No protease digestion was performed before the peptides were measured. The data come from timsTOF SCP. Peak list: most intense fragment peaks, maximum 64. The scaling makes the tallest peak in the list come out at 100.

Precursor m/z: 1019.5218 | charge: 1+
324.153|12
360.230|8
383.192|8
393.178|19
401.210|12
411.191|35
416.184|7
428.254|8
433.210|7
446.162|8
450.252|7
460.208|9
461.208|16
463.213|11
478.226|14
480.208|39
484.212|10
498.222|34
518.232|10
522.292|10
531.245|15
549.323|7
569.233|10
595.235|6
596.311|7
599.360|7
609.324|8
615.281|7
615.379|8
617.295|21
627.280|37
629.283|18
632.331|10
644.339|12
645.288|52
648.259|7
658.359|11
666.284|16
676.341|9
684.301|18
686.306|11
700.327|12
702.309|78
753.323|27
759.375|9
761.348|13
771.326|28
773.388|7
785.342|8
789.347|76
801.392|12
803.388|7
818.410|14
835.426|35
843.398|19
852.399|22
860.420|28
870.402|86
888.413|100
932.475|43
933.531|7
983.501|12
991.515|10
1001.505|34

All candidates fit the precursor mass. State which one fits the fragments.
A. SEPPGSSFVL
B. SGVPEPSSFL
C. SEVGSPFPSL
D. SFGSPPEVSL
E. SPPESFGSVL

E fits best. Counting the matched b and y ions gives 5 for A, 2 for B, 4 for C, 4 for D and 10 for E.

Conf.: 99%
Peak identities:
- internal PPE, 324.15
- a4, 383.19
- b4, 411.19
- internal PESF, 461.21
- b5-H2O, 480.21
- b5, 498.22
- internal PESFG, 518.23
- y5, 522.29
- y6, 609.32
- internal PPESFG, 615.28
- a6, 617.30
- b6-H2O, 627.28
- b6, 645.29
- b7-H2O, 684.30
- b7, 702.31
- a8, 761.35
- b8-H2O, 771.33
- b8, 789.35
- y8, 835.43
- a9, 860.42
- b9-H2O, 870.40
- b9, 888.41
- y9, 932.48
- prec-H2O, 1001.51